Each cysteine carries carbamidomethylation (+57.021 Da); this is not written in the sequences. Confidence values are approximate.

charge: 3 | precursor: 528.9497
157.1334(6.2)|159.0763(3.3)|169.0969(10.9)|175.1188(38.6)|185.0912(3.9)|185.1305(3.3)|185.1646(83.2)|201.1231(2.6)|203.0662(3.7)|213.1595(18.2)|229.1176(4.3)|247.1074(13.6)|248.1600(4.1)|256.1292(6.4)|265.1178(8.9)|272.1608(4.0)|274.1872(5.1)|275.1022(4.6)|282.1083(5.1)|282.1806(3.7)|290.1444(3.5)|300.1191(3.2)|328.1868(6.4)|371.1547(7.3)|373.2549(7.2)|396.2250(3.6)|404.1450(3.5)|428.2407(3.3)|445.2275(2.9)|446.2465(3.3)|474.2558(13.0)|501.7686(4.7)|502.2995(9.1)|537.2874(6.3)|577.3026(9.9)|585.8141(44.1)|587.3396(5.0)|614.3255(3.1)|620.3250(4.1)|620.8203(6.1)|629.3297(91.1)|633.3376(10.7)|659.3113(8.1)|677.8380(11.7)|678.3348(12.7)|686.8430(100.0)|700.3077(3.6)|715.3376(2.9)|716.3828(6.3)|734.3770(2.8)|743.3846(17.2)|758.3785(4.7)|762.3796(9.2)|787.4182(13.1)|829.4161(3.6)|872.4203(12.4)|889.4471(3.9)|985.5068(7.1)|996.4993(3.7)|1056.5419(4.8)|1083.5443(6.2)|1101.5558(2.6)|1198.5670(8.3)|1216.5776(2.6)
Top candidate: VIDSPALNVTERDR - 0.99
PTMs: none; Molecular formula: C66H113N21O24; Calculated monoisotopic mass: 1583.8267 Da; Precursor error: +0.3 ppm; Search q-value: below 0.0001; Source protein: Pseudouridine synthase (SPO2984, Q5LP66); Species: Ruegeria pomeroyi
Labelled peaks:
157.1334(6.2) = unassigned|159.0763(3.3) = unassigned|169.0969(10.9) = internal PA|175.1188(38.6) = y1|185.0912(3.9) = internal SP|185.1305(3.3) = unassigned|185.1646(83.2) = a2|201.1231(2.6) = internal VT|203.0662(3.7) = internal DS|213.1595(18.2) = b2|229.1176(4.3) = internal ID|247.1074(13.6) = unassigned|248.1600(4.1) = unassigned|256.1292(6.4) = internal SPA|265.1178(8.9) = unassigned|272.1608(4.0) = unassigned|274.1872(5.1) = unassigned|275.1022(4.6) = unassigned|282.1083(5.1) = internal DSP-H2O|282.1806(3.7) = internal PAL|290.1444(3.5) = y2|300.1191(3.2) = internal DSP|328.1868(6.4) = b3|371.1547(7.3) = internal DSPA|373.2549(7.2) = unassigned|396.2250(3.6) = internal PALN|404.1450(3.5) = unassigned|428.2407(3.3) = unassigned|445.2275(2.9) = y7++|446.2465(3.3) = y3|474.2558(13.0) = unassigned|501.7686(4.7) = y8++|502.2995(9.1) = unassigned|537.2874(6.3) = y9++|577.3026(9.9) = y10-NH3++|585.8141(44.1) = y10++|587.3396(5.0) = unassigned|614.3255(3.1) = unassigned|620.3250(4.1) = y11-H2O++|620.8203(6.1) = y11-NH3++|629.3297(91.1) = y11++|633.3376(10.7) = unassigned|659.3113(8.1) = y5-NH3|677.8380(11.7) = y12-H2O++|678.3348(12.7) = y12-NH3++|686.8430(100.0) = y12++|700.3077(3.6) = unassigned|715.3376(2.9) = unassigned|716.3828(6.3) = unassigned|734.3770(2.8) = y13-H2O++|743.3846(17.2) = y13++|758.3785(4.7) = y6-NH3|762.3796(9.2) = unassigned|787.4182(13.1) = unassigned|829.4161(3.6) = unassigned|872.4203(12.4) = y7-NH3|889.4471(3.9) = y7|985.5068(7.1) = y8-NH3|996.4993(3.7) = unassigned|1056.5419(4.8) = y9-NH3|1083.5443(6.2) = unassigned|1101.5558(2.6) = unassigned|1198.5670(8.3) = unassigned|1216.5776(2.6) = unassigned
Likely interfering peptide: TGLAELPETK [z=2] - 159.0763: b2, 248.1600: y2, 272.1608: b3, 474.2558: y4, 587.3396: y5, 716.3828: y6, 787.4182: y7

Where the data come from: Species listed for the study: Alteromonas macleodii and Ruegeria pomeroyi DSS-3. The sample: strain: DSS-3; material: cells; medium: acetate. Proteolysis: trypsin. The spectra were recorded on Orbitrap Fusion.